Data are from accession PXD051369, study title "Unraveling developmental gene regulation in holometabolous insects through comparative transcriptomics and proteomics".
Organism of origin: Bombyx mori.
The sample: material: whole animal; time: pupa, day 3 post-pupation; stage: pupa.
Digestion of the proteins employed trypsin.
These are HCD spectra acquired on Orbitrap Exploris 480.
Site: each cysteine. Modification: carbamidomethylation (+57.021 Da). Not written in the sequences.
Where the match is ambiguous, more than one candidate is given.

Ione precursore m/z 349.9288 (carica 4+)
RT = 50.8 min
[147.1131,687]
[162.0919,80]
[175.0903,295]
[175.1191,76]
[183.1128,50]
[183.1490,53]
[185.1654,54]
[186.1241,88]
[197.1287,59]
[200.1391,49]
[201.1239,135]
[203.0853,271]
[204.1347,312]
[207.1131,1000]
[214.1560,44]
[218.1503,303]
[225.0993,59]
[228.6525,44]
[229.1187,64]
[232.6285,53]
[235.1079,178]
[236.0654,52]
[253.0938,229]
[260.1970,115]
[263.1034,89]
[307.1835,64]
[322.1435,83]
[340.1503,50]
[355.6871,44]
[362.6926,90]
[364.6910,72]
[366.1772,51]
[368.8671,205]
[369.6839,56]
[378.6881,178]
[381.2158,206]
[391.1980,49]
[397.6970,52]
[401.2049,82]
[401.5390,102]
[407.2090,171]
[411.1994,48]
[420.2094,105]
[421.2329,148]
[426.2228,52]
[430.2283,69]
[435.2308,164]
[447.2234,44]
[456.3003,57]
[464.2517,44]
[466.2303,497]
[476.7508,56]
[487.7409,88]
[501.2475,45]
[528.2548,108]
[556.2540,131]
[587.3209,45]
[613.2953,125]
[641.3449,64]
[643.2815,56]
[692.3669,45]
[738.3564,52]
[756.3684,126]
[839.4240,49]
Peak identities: 147.1131 y1, 200.1391 y2-H2O, 201.1239 a2, 218.1503 y2, 229.1187 b2, 366.1772 b3, 369.6839 b6-H2O(2+), 378.6881 b6(2+), 381.2158 y3, 391.1980 int(KFD), 426.2228 b7-H2O(2+), 435.2308 b7(2+), 464.2517 y4-CH4SO, 528.2548 y4, 641.3449 b5, 692.3669 y6-CH4SO, 738.3564 b6-H2O, 756.3684 b6
Ranking:
1. LDHKFDLM[+15.9949]YAK 80%
2. LN[+0.9840]HKFDLM[+15.9949]YAK 10%
Different peptides fit this precursor.
Measured neutral mass: 1395.686 Da